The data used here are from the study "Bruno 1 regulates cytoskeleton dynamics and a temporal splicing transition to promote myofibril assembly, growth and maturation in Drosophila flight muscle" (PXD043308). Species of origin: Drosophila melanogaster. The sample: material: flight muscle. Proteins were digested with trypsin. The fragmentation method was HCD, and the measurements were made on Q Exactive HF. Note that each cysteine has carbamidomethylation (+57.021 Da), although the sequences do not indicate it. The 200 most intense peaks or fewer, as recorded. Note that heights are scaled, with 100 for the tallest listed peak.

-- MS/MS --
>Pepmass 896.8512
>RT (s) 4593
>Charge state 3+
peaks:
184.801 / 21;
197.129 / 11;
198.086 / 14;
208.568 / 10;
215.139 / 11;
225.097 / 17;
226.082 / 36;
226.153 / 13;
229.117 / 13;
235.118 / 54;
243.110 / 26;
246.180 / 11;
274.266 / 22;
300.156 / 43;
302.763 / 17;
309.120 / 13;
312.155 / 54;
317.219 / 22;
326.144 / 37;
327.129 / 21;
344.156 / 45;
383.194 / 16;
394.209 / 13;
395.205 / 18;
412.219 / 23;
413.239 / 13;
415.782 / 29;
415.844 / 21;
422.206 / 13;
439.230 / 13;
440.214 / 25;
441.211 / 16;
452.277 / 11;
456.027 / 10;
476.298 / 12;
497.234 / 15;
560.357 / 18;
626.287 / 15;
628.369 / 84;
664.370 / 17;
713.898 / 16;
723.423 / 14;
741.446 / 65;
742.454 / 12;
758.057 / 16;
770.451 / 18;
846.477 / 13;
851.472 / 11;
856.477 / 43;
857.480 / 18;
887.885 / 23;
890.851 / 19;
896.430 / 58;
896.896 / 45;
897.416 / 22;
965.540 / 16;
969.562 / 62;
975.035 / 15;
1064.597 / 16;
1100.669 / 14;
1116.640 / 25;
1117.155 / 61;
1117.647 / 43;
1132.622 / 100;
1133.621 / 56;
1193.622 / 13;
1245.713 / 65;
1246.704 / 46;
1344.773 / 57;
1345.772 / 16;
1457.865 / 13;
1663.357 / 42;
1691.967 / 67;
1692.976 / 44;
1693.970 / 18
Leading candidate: QNTIGELLKPHLVIYLDLPVDAVK
Certainty: high, 99%
Monoisotopic mass: 2687.5262 Da; Bonds covered: 14 of 23; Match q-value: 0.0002; Protein match: NADH dehydrogenase [ubiquinone] 1 alpha subcomplex subunit 10, mitochondrial (ND-42, P91929); Residues: 220-243; Protein's organism: Drosophila melanogaster; Precursor neutral mass: 2687.532 Da; Order not fixed by the main ion series: Q1-N2, G5-K9, P10-H11, P19-D21, V23-K24
Peak assignments:
1132.622 → y10
628.369 → y6
1691.967 → y15
1245.713 → y11
741.446 → y7
969.562 → y9
1344.773 → b12
1133.621 → y10+i
312.155 → internal-PVD
235.118 → internal-PH
344.156 → b3
1692.976 → y15+i
856.477 → y8
300.156 → internal-IGE
326.144 → b3-H2O
226.082 → b2-NH3
243.110 → b2
440.214 → b4-NH3
1116.640 → y20²⁺
317.219 → y3
327.129 → b3-NH3
890.851 → prec-H2O³⁺
770.451 → b14-NH3²⁺
560.357 → internal-PHLVI
1693.970 → y15+2i
857.480 → y8+i
225.097 → b2-H2O
664.370 → b12-NH3²⁺
1345.772 → b12+i
965.540 → b17-H2O²⁺
383.194 → internal-PVDA
713.898 → b13-NH3²⁺
497.234 → b5-NH3
626.287 → b6-NH3
723.423 → internal-PHLVIY
413.239 → internal-IGEL
439.230 → b4-H2O
229.117 → internal-LD
846.477 → y15²⁺
1457.865 → y13
226.153 → internal-KP
476.298 → internal-LKPH
742.454 → y7+i
851.472 → b8-H2O
246.180 → y2
197.129 → internal-PV
215.139 → internal-TI